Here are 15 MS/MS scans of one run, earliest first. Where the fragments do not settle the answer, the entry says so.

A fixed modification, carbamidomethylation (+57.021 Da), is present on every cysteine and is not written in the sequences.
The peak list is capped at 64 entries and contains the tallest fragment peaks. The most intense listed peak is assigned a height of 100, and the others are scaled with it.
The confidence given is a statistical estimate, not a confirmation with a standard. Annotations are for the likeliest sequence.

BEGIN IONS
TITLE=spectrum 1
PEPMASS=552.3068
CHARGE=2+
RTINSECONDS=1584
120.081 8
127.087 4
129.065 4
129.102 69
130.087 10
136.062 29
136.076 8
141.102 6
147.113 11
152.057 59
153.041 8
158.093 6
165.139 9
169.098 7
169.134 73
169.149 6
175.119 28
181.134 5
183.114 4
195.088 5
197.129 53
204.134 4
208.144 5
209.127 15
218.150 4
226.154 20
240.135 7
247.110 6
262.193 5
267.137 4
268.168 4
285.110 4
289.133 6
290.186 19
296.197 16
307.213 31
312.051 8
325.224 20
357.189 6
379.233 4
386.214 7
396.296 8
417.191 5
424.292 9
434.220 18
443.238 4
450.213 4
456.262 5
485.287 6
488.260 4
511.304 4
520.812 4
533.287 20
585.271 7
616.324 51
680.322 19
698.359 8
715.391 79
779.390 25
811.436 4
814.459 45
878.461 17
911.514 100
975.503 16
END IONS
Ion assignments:
mz,ion
911.51,y9-CH4SO
715.39,y7-CH4SO
616.32,y6-CH4SO
814.46,y8-CH4SO
307.21,b3-H2O
175.12,y1
779.39,y7
226.15,b2
533.29,y5
325.22,b3
680.32,y6
434.22,y4
878.46,y8
296.20,int(PVV)
209.13,b2-NH3
424.29,b4
396.30,a4
158.09,y1-NH3
289.13,y2-NH3
208.14,b2-H2O
456.26,y9-CH4SO^2
417.19,y4-NH3
488.26,y9^2
Hits:
1. KPVVM(+15.99)VGAMR, secure
Cleavages seen: 7 of 9
Order taken from the database: G7-M9

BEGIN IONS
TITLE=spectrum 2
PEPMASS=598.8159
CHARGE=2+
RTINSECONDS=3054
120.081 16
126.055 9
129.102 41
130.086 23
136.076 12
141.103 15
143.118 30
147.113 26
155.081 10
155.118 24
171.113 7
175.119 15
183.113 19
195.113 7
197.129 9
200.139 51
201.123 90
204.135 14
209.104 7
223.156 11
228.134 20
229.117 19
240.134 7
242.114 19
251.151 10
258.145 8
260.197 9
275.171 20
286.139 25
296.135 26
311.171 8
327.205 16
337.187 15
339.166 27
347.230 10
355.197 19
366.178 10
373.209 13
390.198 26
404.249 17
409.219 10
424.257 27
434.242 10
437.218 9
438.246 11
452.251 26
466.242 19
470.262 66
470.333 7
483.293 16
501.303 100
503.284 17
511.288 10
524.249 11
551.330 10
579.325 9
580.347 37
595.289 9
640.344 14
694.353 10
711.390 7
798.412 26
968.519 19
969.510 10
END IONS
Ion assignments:
mz,ion
201.12,a2
129.10,y1-H2O
339.17,b7-NH3^2
296.14,int(SAH)
390.20,y4
147.11,y1
798.41,y8
286.14,b3
130.09,y1-NH3
275.17,y3
968.52,y10
229.12,b2
503.28,y5
204.14,y2
640.34,y6
409.22,int(ISAH)
366.18,int(HID)
694.35,b7
437.22,int(AHID)
258.15,a3
Hits:
1. N(+0.98)IGISAHIDAGK, secure
Cleavages seen: 9 of 11
Order taken from the database: N1-I2, S5-A6

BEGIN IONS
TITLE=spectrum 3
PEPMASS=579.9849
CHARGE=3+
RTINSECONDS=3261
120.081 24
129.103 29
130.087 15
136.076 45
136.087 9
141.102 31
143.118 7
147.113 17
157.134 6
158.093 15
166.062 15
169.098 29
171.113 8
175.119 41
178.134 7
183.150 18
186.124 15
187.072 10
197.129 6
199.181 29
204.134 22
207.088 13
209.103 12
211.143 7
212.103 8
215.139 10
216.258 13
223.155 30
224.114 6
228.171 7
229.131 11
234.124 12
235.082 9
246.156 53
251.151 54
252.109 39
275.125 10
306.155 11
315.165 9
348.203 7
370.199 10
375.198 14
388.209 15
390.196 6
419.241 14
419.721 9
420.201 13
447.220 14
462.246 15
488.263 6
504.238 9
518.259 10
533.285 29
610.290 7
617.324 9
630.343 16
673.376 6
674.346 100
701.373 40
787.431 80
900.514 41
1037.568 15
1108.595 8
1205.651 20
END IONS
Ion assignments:
mz,ion
674.35,y6
787.43,y7
251.15,int(LH)
246.16,y2
175.12,y1
900.51,y8
701.37,b7
252.11,int(HN)
141.10,a2
223.16,int(LH-CO)
169.10,b2
533.29,b5
1205.65,y11
183.15,int(PL-CO)
630.34,b6
158.09,y1-NH3
1037.57,y9
462.25,int(PLHN)
419.24,b4
375.20,y3
420.20,int(HNPA)
209.10,int(AH)
229.13,y2-NH3
306.16,int(PAH)
504.24,y4
419.72,b8^2
617.32,y5
212.10,int(NP)
171.11,int(IG)
1108.60,y10
211.14,int(PL)
143.12,int(IG-CO)
348.20,int(PLH)
224.11,int(HN-CO)
673.38,b13-H2O^2
Hits:
1. APLHNPAHLIGIEEAR, secure
Cleavages seen: 13 of 15
Order taken from the database: A1-P2, L3-H4

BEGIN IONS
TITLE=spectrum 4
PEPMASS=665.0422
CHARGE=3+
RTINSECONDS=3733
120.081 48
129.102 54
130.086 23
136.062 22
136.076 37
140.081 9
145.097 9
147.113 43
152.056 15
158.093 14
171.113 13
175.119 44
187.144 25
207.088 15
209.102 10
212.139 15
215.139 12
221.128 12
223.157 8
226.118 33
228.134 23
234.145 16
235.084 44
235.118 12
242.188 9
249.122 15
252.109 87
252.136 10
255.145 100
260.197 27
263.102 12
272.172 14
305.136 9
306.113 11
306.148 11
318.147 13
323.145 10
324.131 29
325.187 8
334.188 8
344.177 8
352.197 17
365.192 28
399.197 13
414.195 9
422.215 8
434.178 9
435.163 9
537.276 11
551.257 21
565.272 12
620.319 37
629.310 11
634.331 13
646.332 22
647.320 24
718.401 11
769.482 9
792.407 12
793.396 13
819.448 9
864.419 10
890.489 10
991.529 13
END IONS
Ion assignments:
mz,ion
252.11,b2
129.10,y1-H2O
235.08,b2-NH3
147.11,y1
365.19,b3
260.20,y2
187.14,y3^2
130.09,y1-NH3
991.53,y9
718.40,b6
890.49,y8
819.45,y7
242.19,y2-H2O
325.19,int(PQV)
Hits:
1. NHLKPQVALTATDTEIIK selected as M+1, secure
Cleavages seen: 9 of 17
Order taken from the database: N1-H2, K4-Q6, V7-L9, T12-E15

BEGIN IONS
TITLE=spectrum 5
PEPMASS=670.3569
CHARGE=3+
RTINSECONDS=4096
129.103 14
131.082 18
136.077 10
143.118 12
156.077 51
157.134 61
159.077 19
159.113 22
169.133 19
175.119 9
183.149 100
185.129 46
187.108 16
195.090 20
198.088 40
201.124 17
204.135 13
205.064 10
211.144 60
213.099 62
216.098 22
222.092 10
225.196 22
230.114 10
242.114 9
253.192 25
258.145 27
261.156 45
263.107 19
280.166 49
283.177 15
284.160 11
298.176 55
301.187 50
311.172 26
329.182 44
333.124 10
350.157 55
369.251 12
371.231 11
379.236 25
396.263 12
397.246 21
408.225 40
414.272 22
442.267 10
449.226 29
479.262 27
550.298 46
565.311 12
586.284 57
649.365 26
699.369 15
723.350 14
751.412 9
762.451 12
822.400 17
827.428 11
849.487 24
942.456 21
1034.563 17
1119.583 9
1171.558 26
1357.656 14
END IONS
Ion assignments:
mz,ion
213.10,y2
157.13,a2
586.28,y5
350.16,y3
298.18,int(PLS)
156.08,y1
301.19,a4
280.17,int(PLS-H2O)
185.13,b2
329.18,b4
198.09,int(ASG-H2O)
449.23,y4
258.15,int(SGL)
1171.56,y10
311.17,b4-H2O
216.10,int(ASG)
414.27,a5
942.46,y8
397.25,int(PLSV)
195.09,y2-H2O
699.37,y6
1357.66,y12
827.43,y7
442.27,b5
Hits:
1. IASGLPLSVTQDQIHVHGH, secure
Cleavages seen: 13 of 18
Order taken from the database: I1-A2, S3-G4, P6-L7, S8-V9, T10-Q11

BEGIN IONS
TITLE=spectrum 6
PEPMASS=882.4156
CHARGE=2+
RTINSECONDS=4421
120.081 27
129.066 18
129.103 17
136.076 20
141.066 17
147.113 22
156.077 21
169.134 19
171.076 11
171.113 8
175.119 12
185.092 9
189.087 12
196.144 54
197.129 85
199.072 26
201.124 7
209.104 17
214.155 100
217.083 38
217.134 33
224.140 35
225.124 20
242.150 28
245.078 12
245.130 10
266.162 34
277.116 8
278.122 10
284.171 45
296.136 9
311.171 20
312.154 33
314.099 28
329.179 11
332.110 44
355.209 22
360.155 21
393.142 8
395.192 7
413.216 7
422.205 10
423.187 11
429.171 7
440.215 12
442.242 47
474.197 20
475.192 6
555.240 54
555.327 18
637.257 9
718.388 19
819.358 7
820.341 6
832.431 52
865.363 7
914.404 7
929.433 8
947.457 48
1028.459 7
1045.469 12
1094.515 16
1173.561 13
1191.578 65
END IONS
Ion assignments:
mz,ion
214.16,a2
1191.58,y10
555.24,b5-H2O
832.43,y7
947.46,y8
442.24,y4
284.17,y2
332.11,int(SED)
217.08,int(SE)
224.14,b2-H2O
266.16,y2-H2O
312.15,b3-NH3
217.13,int(PF-CO)
242.15,b2
314.10,int(SED-H2O)
120.08,immonium F
199.07,int(SE-H2O)
355.21,y3
147.11,y1
360.16,int(DPF)
225.12,b2-NH3
136.08,immonium Y
474.20,int(PFN(+0.98)N)
311.17,b3-H2O
718.39,y6
555.33,y5
129.10,y1-H2O
209.10,int(AH)
1094.52,y9
1173.56,y10-H2O
440.22,b4-H2O
245.08,int(ED)
189.09,int(SE-CO)
329.18,b3
245.13,int(PF)
278.12,int(SAH-H2O)
296.14,int(SAH)
637.26,int(PFN(+0.98)NY)
393.14,int(N(+0.98)NY)
201.12,int(LS)
Hits:
1. QLSEDPFN(+0.98)NYLSAHK, secure
Cleavages seen: 12 of 14
Order taken from the database: Q1-L2, E4-D5

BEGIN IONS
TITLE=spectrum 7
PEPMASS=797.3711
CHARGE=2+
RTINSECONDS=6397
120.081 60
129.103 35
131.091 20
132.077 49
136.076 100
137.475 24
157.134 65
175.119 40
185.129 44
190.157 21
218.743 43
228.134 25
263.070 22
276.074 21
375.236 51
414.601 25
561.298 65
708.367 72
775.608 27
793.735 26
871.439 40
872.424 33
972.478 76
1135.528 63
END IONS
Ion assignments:
mz,ion
136.08,immonium Y
972.48,y8
708.37,y6
561.30,y5
157.13,a2
1135.53,y9
120.08,immonium F
375.24,y3
185.13,b2
175.12,y1
871.44,y7
228.13,int(LN)
Hits:
1. ALNCYTYFGELSR, secure
Cleavages seen: 8 of 12
Order taken from the database: A1-L2, N3-C4, G9-E10, L11-S12

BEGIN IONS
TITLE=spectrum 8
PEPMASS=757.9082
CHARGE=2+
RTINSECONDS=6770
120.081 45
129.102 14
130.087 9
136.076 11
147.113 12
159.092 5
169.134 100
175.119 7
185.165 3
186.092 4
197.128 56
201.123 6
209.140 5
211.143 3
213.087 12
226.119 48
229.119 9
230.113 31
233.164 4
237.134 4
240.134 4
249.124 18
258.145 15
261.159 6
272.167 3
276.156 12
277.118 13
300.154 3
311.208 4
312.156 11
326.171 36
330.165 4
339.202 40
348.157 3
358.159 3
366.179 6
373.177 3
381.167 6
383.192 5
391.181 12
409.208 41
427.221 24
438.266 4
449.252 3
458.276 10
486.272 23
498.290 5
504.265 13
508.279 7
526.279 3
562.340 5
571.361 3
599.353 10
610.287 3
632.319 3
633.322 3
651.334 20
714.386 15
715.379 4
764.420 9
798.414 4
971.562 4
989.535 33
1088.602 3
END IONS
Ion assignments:
mz,ion
169.13,a2
197.13,b2
226.12,int(PQ)
120.08,immonium F
409.21,b4-H2O
339.20,int(PQI)
326.17,b3
989.54,y8
427.22,b4
486.27,y8-H2O^2
651.33,y5
258.15,y2-H2O
714.39,int(PQIFID)
129.10,y1-H2O
504.27,y4
147.11,y1
391.18,y3
276.16,y2
312.16,int(VET-H2O)
599.35,int(PQIFI)
764.42,y6
229.12,int(VE)
130.09,y1-NH3
508.28,b5-H2O
261.16,int(IF)
201.12,int(TV)
498.29,a5
233.16,int(IF-CO)
330.17,int(VET)
373.18,y3-H2O
526.28,b5
633.32,y5-H2O
358.16,int(IDE)
1088.60,y9
Hits:
1. PVETVPQIFIDEK, secure
Cleavages seen: 10 of 12
Order taken from the database: P1-V2, P6-Q7

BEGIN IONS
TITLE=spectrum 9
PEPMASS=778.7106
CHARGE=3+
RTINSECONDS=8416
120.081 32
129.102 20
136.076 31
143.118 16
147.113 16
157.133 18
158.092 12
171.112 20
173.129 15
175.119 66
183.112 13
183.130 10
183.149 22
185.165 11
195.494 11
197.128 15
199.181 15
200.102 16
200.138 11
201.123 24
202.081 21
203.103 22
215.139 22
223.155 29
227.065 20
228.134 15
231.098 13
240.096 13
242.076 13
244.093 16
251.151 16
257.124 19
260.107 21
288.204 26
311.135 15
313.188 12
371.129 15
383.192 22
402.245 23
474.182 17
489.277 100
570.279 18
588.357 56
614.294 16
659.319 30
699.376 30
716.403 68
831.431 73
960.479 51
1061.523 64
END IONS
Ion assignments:
mz,ion
489.28,y4
831.43,y7
716.40,y6
175.12,y1
1061.52,y9
960.48,y8
699.38,y6-NH3
659.32,b6
288.20,y2
201.12,b2
402.25,y3
203.10,int(TE-CO)
215.14,int(LT)
202.08,int(SN)
260.11,int(MQ)
171.11,int(GL)
257.12,int(QQ)
474.18,int(TEDQ)
200.10,int(QA)
143.12,int(GL-CO)
244.09,int(DQ)
197.13,int(LT-H2O)
228.13,int(QV)
173.13,a2
231.10,int(TE)
183.11,b2-H2O
158.09,y1-NH3
313.19,int(QAI)
200.14,int(QV-CO)
Hits:
1. LSMQQAIEDSGLTEDQVSNIR, secure
Cleavages seen: 10 of 20
Order taken from the database: L1-S2, M3-A6, I7-L12, Q16-V17

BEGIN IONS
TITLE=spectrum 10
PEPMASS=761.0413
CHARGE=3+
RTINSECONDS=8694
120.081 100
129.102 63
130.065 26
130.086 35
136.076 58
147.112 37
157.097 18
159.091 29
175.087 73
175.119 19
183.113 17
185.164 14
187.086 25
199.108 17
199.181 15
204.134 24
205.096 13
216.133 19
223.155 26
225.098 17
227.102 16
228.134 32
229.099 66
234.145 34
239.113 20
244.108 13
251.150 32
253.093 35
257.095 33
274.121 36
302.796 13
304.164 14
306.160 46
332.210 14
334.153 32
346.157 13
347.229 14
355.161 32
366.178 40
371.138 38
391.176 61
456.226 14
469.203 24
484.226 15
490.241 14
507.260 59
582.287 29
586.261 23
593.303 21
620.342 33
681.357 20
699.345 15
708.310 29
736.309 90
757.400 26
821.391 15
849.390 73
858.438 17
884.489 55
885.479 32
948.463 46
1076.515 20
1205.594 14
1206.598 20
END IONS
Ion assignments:
mz,ion
736.31,b6
849.39,b7
129.10,y1-H2O
507.26,y4
136.08,immonium Y
948.46,b8
366.18,int(IDH)
371.14,b3
147.11,y1
274.12,b2
130.09,y1-NH3
234.15,y2
620.34,y5
708.31,a6
757.40,y6
586.26,int(PSYTH)
1076.52,b9
1206.60,y10 M+1
216.13,y2-H2O
699.35,int(PSYTHI)
484.23,b4
821.39,a7
347.23,y3
1205.59,y10
456.23,a4
Hits:
1. CIN(-17.03)IDHLVQPSYTHICLSK, favoured

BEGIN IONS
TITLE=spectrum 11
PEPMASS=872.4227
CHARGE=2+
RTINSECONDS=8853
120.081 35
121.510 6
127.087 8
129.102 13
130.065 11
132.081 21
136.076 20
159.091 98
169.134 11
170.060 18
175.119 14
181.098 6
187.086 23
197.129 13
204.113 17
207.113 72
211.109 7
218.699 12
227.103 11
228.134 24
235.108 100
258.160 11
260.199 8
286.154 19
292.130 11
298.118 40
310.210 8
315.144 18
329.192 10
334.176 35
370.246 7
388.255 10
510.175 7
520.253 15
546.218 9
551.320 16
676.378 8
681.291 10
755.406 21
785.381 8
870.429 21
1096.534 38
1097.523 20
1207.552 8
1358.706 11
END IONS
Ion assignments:
mz,ion
235.11,b2
159.09,immonium W
207.11,a2
1096.53,y9
334.18,b3
120.08,immonium F
755.41,y6
870.43,y7
136.08,immonium Y
286.15,int(VW)
315.14,int(WQ)
551.32,y4
520.25,b4
129.10,y1-H2O
292.13,int(YQ)
258.16,int(VW-CO)
227.10,int(PE)
388.26,y3
546.22,int(PEN(+0.98)GF)
260.20,y2
1207.55,y10-NH3
370.25,y3-H2O
Hits:
1. SFVWQPEN(+0.98)GFYQLK, probable
Cleavages seen: 9 of 13
Order taken from the database: S1-F2, P6-E7, G9-F10, L13-K14

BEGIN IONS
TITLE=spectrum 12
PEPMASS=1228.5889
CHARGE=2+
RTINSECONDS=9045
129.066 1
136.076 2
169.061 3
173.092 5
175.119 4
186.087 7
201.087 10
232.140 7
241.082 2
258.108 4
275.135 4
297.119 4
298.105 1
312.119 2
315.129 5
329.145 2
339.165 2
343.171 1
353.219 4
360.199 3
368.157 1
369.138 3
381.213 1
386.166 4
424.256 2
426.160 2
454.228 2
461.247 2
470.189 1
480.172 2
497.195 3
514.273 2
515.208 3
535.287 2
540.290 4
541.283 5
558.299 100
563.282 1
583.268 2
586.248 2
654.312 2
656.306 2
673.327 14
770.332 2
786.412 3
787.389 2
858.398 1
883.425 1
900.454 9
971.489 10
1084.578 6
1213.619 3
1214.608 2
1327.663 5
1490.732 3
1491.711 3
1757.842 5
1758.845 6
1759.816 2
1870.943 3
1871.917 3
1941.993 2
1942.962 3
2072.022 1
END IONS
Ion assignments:
mz,ion
558.30,y5
673.33,y6
201.09,b2
971.49,y9
900.45,y8
232.14,y2
186.09,int(GQ)
1084.58,y10
1758.85,y16 M+1
1327.66,y12
315.13,int(EGQ)
173.09,a2
1757.84,y16
386.17,b4
258.11,b3
540.29,y5-H2O
175.12,y1
297.12,int(EGQ-H2O)
786.41,y7
497.20,b5-H2O
1213.62,y11
360.20,y3
1870.94,y17
1490.73,y13
515.21,b5
369.14,b4-NH3
656.31,y6-NH3
329.15,int(QEA)
136.08,immonium Y
461.25,y4
586.25,b6
339.17,int(ALN(-17.03)G)
883.43,y8-NH3
381.21,int(LN(-17.03)GL)
343.17,y3-NH3
368.16,b4-H2O
Hits:
1. AEGQEALN(-17.03)GLYNELANIDPTQGR, favoured

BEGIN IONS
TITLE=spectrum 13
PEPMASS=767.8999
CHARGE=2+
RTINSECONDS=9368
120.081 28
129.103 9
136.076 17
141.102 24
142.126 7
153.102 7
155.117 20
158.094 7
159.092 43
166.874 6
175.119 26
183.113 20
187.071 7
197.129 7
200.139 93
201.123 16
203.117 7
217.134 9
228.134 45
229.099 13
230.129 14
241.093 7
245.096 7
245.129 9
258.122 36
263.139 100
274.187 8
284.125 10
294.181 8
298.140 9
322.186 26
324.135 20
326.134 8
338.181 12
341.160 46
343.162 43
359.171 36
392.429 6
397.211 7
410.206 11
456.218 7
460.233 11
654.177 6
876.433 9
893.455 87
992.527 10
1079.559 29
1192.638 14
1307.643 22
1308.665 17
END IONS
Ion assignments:
mz,ion
200.14,a2
893.46,y7
228.13,b2
343.16,b3
1079.56,y9
120.08,immonium F
322.19,y2
175.12,y1
1307.64,y11
183.11,int(LS-H2O)
201.12,int(LS)
1192.64,y10
229.10,int(PM)
992.53,y8
876.43,y7-NH3
326.13,b3-NH3
158.09,y1-NH3
197.13,int(VP)
Hits:
1. NIDLSVPMLTEFR, secure
Cleavages seen: 7 of 12
Order taken from the database: N1-I2, P7-E11

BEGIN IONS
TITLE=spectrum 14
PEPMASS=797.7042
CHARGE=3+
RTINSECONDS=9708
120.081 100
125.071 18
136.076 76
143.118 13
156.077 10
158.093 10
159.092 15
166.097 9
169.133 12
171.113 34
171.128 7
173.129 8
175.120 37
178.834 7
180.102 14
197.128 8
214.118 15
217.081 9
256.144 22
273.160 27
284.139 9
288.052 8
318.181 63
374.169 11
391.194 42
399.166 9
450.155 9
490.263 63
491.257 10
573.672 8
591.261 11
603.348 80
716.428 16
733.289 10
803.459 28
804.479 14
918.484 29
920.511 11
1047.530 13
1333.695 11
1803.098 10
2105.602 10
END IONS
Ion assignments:
mz,ion
120.08,immonium F
603.35,y5
136.08,immonium Y
318.18,b3
490.26,y4
391.19,y3
175.12,y1
171.11,b2
918.48,y8
803.46,y7
256.14,int(PW-CO)
716.43,y6
159.09,immonium W
143.12,a2
1047.53,y9
374.17,y3-NH3
158.09,y1-NH3
733.29,int(PWN(+0.98)GYN)
284.14,int(PW)
399.17,int(PWN(+0.98))
217.08,int(SE)
Hits:
1. VAFMPWN(+0.98)GYNYEDSILVSER, favoured
2. VAFMPWNGYN(+0.98)YEDSILVSER, outside chance

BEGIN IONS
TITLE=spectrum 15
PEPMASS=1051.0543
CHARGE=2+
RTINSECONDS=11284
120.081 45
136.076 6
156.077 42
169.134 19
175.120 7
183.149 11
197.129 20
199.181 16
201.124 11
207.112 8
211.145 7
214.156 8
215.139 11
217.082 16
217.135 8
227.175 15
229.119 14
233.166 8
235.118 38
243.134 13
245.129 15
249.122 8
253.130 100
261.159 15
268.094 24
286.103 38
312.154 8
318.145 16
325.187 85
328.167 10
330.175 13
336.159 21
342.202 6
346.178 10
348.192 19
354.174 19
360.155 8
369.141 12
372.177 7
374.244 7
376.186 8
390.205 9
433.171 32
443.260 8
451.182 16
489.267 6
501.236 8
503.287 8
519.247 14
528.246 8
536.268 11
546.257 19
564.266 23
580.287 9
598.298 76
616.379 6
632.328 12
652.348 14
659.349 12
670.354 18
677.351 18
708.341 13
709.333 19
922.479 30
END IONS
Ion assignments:
mz,ion
253.13,y2
325.19,int(PVQ)
598.30,y5
120.08,immonium F
156.08,y1
235.12,y2-H2O
286.10,b3-H2O
433.17,b4-H2O
922.48,y8
564.27,b5
197.13,int(PV)
546.26,b5-H2O
348.19,int(SFL)
709.33,y6-NH3
354.17,y3
169.13,int(PV-CO)
670.35,int(PVQPFT)
677.35,b6
199.18,int(LL-CO)
217.08,b2
451.18,b4
261.16,int(FL)
227.18,int(LL)
245.13,int(PF)
708.34,y6-H2O
243.13,int(LE)
215.14,int(LE-CO)
536.27,a5
183.15,int(LP-CO)
346.18,int(PFT)
328.17,int(PFT-H2O)
390.21,int(LEF)
580.29,y5-H2O
233.17,int(FL-CO)
503.29,int(LLEF)
217.14,int(PF-CO)
249.12,int(FT)
374.24,int(FLL)
211.15,int(LP)
Hits:
1. DTSFLLLEFLPVQPFTPH, secure
Cleavages seen: 9 of 17
Order taken from the database: D1-T2, S3-F4, L7-L10, P11-Q13, P14-F15

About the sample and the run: Species listed for the study: Candida albicans and Proteus mirabilis HI4320. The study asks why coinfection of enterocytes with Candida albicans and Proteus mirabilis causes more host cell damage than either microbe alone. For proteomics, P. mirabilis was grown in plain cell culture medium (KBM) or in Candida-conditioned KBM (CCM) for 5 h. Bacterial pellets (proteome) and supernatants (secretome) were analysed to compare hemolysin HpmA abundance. Conditions of this sample: strain: HI4320; medium: KBM cell culture medium; treatment: none (unconditioned medium); time: 5 h. Digestion protease: trypsin. The instrument used was Q Exactive HF.